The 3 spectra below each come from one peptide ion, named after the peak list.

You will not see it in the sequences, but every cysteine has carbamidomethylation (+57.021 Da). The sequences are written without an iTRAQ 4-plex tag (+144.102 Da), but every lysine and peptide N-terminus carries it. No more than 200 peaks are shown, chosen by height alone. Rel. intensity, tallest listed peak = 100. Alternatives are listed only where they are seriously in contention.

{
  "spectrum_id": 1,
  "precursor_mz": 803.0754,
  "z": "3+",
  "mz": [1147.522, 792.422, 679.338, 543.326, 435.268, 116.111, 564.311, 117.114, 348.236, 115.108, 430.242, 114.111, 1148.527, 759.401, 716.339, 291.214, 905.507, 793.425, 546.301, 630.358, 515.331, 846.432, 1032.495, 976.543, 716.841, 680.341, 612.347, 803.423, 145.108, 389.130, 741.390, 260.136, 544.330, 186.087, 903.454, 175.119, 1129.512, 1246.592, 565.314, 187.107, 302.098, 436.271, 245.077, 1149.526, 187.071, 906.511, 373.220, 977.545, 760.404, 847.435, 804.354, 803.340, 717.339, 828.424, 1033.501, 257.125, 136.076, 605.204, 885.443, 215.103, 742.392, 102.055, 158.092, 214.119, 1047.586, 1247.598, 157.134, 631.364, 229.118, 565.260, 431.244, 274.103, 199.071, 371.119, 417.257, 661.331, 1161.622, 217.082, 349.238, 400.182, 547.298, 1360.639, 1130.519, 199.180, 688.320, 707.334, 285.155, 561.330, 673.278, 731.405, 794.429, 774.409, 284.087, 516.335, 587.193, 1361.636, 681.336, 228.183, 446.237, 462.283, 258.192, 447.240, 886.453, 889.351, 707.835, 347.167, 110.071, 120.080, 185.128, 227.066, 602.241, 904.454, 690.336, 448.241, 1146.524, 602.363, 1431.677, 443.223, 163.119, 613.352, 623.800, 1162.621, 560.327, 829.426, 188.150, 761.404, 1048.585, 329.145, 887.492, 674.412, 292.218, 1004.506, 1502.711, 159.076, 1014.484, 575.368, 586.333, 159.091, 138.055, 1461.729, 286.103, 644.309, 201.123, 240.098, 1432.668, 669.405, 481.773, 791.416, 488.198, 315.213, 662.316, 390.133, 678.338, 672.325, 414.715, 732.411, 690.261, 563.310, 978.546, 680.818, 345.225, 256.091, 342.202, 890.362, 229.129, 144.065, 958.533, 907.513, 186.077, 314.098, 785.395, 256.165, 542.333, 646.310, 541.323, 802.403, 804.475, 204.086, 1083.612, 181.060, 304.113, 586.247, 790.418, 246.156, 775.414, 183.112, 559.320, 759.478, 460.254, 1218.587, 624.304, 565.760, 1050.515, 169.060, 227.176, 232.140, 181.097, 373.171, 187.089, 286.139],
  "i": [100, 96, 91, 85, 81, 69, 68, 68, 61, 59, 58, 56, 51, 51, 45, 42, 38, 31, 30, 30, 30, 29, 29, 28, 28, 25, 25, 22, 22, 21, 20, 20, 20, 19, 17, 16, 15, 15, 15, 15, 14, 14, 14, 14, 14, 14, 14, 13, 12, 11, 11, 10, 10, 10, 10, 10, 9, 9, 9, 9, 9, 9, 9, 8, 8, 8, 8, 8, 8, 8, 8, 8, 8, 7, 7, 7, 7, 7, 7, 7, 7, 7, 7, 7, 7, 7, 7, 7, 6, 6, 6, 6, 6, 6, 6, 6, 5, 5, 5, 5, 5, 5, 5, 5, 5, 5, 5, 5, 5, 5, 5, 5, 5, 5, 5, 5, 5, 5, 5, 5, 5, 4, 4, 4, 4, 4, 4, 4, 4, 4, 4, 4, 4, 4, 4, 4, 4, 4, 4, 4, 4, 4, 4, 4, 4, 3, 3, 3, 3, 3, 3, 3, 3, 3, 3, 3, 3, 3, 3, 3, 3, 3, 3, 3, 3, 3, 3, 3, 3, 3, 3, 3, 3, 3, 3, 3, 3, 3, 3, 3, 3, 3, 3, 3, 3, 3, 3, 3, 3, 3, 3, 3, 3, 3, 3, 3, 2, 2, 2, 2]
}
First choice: DLGLSESGEDVNAAILDESGK, high
Monoisotopic mass: 2406.2006 Da
Error: +1.6 ppm
Bond coverage: 20 of 20
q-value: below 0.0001
Taxon: Mus musculus
Measured neutral mass: 2406.204 Da
Order taken from the database: none
Matched peaks: immonium E (102.055) | reporter (114.111) | reporter (115.108) | reporter (116.111) | reporter (117.114) | tag ion (145.108) | AI-CO internal (157.134) | NA-CO internal (158.092) | GE-CO internal (159.076) | GE-H2O internal (169.060) | LS-H2O internal (183.112) | AI internal (185.128) | NA internal (186.087) | GE internal (187.071) | NA internal 13C (187.089) | DV-CO internal (187.107) | SE-H2O internal (199.071) | IL-CO internal (199.180) | LS internal (201.123) | VN internal (214.119) | DV internal (215.103) | SE internal (217.082) | ED-H2O internal (227.066) | IL internal (227.176) | LD internal (229.118) | a1 (232.140) | ED internal (245.077) | ESG-H2O internal (256.091) | AAI internal (256.165) | NAA internal (257.125) | b1 (260.136) | ESG internal (274.103) | GED-H2O internal (284.087) | VNA internal (285.155) | SES-H2O internal (286.103) | y1 (291.214) | y1 13C (292.218) | GED internal (302.098) | SES internal (304.113) | DVN internal (329.145) | ILD internal (342.202) | a2 (345.225) | y2 (348.236) | y2 13C (349.238) | b2 (373.220) | SGED internal (389.130) | SGED internal 13C (390.133) | DVNA internal (400.182) | y3-H2O (417.257) | b3 (430.242) | b3 13C (431.244) | y3 (435.268) | y3 13C (436.271) | a4 (515.331) | a4 13C (516.335) | b4 (543.326) | b4 13C (544.330) | y4-H2O (546.301) | y4 (564.311) | y4 13C (565.314) | a5 (602.363) | b5-H2O (612.347) | b5-H2O 13C (613.352) | b5 (630.358) | b5 13C (631.364) | y5-H2O (661.331) | y5-NH3 (662.316) | y5 (679.338) | y5 13C (680.341) | a6 (731.405) | a6 13C (732.411) | b6-H2O (741.390) | b6-H2O 13C (742.392) | b6 (759.401) | b6 13C (760.404) | b6 13C2 (761.404) | y6-H2O (774.409) | y6-H2O 13C (775.414) | y6 (792.422) | y6 13C (793.425) | y6 13C2 (794.429) | b7-H2O (828.424) | b7-H2O 13C (829.426) | b7 (846.432) | b7 13C (847.435) | b8-H2O (885.443) | b8-H2O 13C (886.453) | y7-H2O (887.492) | b8 (903.454) | b8 13C (904.454) | y7 (905.507) | y7 13C (906.511) | y7 13C2 (907.513) | y8-H2O (958.533) | y8 (976.543) | y8 13C (977.545) | y8 13C2 (978.546) | a9 (1004.506) | b9-H2O (1014.484) | b9 (1032.495) | b9 13C (1033.501) | y9 (1047.586) | y9 13C (1048.585) | b10-H2O (1129.512) | b10-H2O 13C (1130.519) | b10 (1147.522) | b10 13C (1148.527) | b10 13C2 (1149.526) | y10 (1161.622) | y10 13C (1162.621) | b11 (1246.592) | b11 13C (1247.598) | b12 (1360.639) | b12 13C (1361.636) | b13 (1431.677) | b13 13C (1432.668) | b14 (1502.711)

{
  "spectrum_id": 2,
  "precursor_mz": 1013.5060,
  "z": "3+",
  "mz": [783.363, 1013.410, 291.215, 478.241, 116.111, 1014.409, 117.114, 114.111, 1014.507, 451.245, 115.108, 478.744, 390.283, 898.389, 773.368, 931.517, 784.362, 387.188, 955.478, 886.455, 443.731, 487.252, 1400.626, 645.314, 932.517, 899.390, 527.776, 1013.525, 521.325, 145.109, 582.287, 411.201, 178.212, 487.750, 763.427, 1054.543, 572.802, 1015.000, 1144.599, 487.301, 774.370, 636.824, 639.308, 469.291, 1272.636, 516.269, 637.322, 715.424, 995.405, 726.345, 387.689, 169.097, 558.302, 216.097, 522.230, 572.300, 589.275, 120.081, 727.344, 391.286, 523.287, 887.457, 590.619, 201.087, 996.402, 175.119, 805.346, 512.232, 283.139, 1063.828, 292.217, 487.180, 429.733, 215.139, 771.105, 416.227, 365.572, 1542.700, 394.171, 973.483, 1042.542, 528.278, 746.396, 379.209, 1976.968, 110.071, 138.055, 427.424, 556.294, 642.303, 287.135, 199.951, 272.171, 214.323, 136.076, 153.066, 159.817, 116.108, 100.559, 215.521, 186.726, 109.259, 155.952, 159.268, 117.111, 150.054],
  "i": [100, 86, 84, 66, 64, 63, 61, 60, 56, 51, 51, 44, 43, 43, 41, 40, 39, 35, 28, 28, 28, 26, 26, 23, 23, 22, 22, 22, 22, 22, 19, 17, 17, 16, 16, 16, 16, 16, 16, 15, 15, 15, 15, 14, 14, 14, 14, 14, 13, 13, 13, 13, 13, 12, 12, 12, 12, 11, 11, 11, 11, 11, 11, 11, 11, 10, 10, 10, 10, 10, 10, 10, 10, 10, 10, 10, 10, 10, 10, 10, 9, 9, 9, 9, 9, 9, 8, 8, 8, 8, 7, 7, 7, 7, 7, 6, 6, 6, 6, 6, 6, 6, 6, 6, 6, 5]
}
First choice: AYHEQLSVAEITNACFEPANQMVK, high
Monoisotopic mass: 3037.4881 Da
Error: +2.7 ppm
Bond coverage: 13 of 23
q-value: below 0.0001
Measured neutral mass: 3037.496 Da
Order taken from the database: A1-Y2, V8-A9, I11-E17, P18-A19, N20-Q21
Matched peaks: immonium H (110.071) | reporter (114.111) | reporter (115.108) | reporter (116.108) | reporter (116.111) | reporter (117.111) | reporter (117.114) | immonium F (120.081) | immonium Y (136.076) | tag ion (145.109) | PA internal (169.097) | AE internal (201.087) | IT internal (215.139) | TN internal (216.097) | PAN internal (283.139) | TNA internal (287.135) | y1 (291.215) | y1 13C (292.217) | b2 (379.209) | b5^2 (387.188) | b5^2 13C (387.689) | y2 (390.283) | y2 13C (391.286) | PANQ internal (411.201) | b6^2 (443.731) | b7-H2O^2 (478.241) | b7-H2O^2 13C (478.744) | b7^2 (487.252) | b7^2 13C (487.750) | b3 (516.269) | y3 (521.325) | b8-H2O^2 (527.776) | b8-H2O^2 13C (528.278) | b9^2 (572.300) | b9^2 13C (572.802) | b10^2 (636.824) | b10^2 13C (637.322) | b4 (645.314) | y5-NH3 (746.396) | y5 (763.427) | b5 (773.368) | b5 13C (774.370) | b6 (886.455) | b6 13C (887.457) | y7 (931.517) | y7 13C (932.517) | b7-H2O (955.478) | b7 (973.483) | y8-H2O (1042.542) | b8-H2O (1054.543) | b10 (1272.636)

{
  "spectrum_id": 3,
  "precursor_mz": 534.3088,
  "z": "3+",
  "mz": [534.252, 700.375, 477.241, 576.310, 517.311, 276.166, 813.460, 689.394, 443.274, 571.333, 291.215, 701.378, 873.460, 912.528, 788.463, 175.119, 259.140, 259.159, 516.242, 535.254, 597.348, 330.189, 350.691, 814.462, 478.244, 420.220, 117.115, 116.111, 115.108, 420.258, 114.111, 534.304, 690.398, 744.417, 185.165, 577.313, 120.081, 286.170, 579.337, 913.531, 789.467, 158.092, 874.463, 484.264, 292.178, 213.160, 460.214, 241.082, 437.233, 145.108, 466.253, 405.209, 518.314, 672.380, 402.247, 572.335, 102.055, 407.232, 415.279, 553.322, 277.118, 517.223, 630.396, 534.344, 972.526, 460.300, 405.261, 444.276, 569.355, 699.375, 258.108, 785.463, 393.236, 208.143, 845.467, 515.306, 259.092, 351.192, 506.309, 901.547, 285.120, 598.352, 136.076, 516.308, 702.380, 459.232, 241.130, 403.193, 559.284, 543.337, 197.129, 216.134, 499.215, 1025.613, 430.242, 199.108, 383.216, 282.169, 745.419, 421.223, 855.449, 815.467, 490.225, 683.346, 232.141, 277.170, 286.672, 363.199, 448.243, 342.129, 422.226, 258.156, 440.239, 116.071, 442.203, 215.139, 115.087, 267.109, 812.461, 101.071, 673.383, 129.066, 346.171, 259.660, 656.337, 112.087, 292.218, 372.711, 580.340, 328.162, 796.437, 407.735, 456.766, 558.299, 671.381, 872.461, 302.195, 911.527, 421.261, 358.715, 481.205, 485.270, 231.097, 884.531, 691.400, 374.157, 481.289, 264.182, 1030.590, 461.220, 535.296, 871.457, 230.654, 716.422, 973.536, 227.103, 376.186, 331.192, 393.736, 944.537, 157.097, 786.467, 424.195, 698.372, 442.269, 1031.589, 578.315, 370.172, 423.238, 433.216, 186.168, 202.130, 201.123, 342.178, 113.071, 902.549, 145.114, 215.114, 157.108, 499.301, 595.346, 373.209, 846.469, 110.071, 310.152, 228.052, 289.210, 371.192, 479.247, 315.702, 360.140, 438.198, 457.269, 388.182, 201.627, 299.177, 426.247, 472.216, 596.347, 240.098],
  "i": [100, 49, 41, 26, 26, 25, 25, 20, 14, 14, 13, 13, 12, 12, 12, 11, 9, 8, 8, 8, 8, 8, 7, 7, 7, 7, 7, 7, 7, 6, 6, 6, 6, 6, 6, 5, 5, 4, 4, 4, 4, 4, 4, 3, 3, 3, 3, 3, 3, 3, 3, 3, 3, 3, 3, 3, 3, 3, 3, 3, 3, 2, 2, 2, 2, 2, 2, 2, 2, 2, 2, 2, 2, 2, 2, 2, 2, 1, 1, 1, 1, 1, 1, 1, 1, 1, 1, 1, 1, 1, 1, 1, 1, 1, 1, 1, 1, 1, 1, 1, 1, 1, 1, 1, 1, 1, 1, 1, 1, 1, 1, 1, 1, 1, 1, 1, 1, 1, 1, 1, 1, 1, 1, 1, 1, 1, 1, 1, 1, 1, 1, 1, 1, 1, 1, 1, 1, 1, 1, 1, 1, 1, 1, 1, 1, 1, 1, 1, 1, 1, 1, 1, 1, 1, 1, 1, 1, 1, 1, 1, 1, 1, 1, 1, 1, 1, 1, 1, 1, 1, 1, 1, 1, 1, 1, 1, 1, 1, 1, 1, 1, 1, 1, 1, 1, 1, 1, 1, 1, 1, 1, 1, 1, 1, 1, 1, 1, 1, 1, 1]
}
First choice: GQIQEIVLVGGSTR, high
Monoisotopic mass: 1599.9066 Da
Error: -1.3 ppm
Bond coverage: 13 of 13
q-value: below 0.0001
Measured neutral mass: 1599.905 Da
Order taken from the database: none
Matched peaks: immonium Q (101.071) | immonium E (102.055) | immonium R-NH3 (112.087) | reporter (114.111) | reporter (115.108) | reporter (116.111) | reporter (117.115) | tag ion (145.108) | VG internal (157.097) | y1-H2O (157.108) | y1-NH3 (158.092) | y1 (175.119) | IV-CO internal (185.165) | IV-CO internal 13C (186.168) | b1 (202.130) | IV internal (213.160) | QE-H2O internal (240.098) | QE internal (258.108) | y2-H2O (258.156) | y2-NH3 (259.140) | y2 (276.166) | y2 13C (277.170) | a2 (302.195) | b2 (330.189) | b2 13C (331.192) | y3-NH3 (346.171) | y3 (363.199) | IQE internal (371.192) | y4-NH3 (403.193) | a3 (415.279) | y4 (420.220) | y4 13C (421.223) | b3-NH3 (426.247) | y9-H2O^2 (442.269) | b3 (443.274) | b3 13C (444.276) | y5-H2O (459.232) | y5-NH3 (460.214) | y5-NH3 13C (461.220) | y5 (477.241) | y5 13C (478.244) | y5 13C2 (479.247) | a4 (543.337) | b4-H2O (553.322) | y6-H2O (558.299) | y6-NH3 (559.284) | b4 (571.333) | b4 13C (572.335) | y6 (576.310) | y6 13C (577.313) | y6 13C2 (578.315) | y7-H2O (671.381) | a5 (672.380) | a5 13C (673.383) | b5-NH3 (683.346) | y7 (689.394) | y7 13C (690.398) | y7 13C2 (691.400) | b5 (700.375) | b5 13C (701.378) | b5 13C2 (702.380) | a6 (785.463) | a6 13C (786.467) | y8 (788.463) | y8 13C (789.467) | b6-NH3 (796.437) | b6 (813.460) | b6 13C (814.462) | b6 13C2 (815.467) | a7 (884.531) | y9 (901.547) | y9 13C (902.549) | b7 (912.528) | b7 13C (913.531) | b8 (1025.613) | y10 (1030.590) | y10 13C (1031.589)

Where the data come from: The sample under study is from Mus musculus. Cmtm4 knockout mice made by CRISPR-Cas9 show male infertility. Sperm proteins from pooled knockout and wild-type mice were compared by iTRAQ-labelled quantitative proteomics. Sample conditions: material: sperm; itraq mix: Cmtm4 knockout and wild type. Protease used: trypsin. For these measurements the instrument was Q Exactive.